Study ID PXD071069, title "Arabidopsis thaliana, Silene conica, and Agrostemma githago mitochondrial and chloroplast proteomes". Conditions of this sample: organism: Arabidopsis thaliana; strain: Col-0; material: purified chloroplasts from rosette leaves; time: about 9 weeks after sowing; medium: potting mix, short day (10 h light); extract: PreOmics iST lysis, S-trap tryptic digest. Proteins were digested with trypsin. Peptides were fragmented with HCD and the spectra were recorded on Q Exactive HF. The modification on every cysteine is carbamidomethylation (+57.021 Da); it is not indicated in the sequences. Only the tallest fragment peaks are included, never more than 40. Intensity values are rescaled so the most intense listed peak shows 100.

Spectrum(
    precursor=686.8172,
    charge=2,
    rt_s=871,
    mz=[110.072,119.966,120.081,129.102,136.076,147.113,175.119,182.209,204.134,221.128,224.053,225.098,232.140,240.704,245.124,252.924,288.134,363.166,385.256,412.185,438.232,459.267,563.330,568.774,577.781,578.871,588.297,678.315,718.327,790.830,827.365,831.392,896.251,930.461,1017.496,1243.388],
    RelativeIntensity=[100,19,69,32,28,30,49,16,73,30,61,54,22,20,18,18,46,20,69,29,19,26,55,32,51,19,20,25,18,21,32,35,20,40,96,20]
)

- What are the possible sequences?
  - MSHSVDQEVGQR - 99%

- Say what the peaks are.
  immonium H	110.072
y1	175.119
y4	459.267
y10-H2O(2+)	568.774
y10(2+)	577.781
y7	831.392
y8	930.461
y9	1017.496